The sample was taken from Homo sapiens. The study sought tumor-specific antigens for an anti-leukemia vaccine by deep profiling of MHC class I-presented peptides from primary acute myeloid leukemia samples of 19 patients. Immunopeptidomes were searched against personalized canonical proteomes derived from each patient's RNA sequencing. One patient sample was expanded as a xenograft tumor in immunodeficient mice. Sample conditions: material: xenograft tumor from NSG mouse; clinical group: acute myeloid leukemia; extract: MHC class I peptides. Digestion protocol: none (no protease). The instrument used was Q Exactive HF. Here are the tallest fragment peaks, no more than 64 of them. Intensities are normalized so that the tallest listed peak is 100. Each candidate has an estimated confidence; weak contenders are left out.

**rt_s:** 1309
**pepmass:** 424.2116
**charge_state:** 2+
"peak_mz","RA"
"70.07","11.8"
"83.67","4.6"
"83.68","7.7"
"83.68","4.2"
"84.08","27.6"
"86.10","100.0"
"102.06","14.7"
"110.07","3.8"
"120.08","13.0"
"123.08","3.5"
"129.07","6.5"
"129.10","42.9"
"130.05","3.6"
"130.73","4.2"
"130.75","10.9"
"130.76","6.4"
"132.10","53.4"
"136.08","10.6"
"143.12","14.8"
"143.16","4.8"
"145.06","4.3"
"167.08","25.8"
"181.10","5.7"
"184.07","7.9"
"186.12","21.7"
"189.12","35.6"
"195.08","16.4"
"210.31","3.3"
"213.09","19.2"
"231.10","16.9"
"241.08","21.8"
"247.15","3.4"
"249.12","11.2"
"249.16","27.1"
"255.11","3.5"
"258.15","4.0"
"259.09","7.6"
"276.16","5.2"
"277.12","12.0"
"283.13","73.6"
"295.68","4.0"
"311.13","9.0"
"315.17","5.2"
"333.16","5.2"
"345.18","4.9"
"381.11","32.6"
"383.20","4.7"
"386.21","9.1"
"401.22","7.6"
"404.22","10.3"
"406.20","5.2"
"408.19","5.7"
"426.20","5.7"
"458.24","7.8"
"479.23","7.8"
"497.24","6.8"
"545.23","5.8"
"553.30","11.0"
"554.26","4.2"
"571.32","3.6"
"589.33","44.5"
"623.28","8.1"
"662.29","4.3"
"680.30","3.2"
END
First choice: EEGKAGSGL (prob. 0.99)
Molecular formula: C34H58N10O15
Share of listed intensity explained: 47%
Bond coverage: 5 of 8
Taxon: Homo sapiens
Order taken from the database: G3-K4, A5-G6
Peak identities:
84.08: immonium K-NH3
86.10: immonium L/I
102.06: a1
129.07: internal-AG
132.10: y1
145.06: internal-GS
186.12: internal-GK
189.12: y2
231.10: a2
241.08: b2-H2O
249.12: b5-H2O++
258.15: y3-H2O
259.09: b2
276.16: y3
315.17: y4-H2O
386.21: y5-H2O
404.22: y5
426.20: b4-H2O
497.24: b5-H2O
554.26: b6-H2O
571.32: y7-H2O
589.33: y7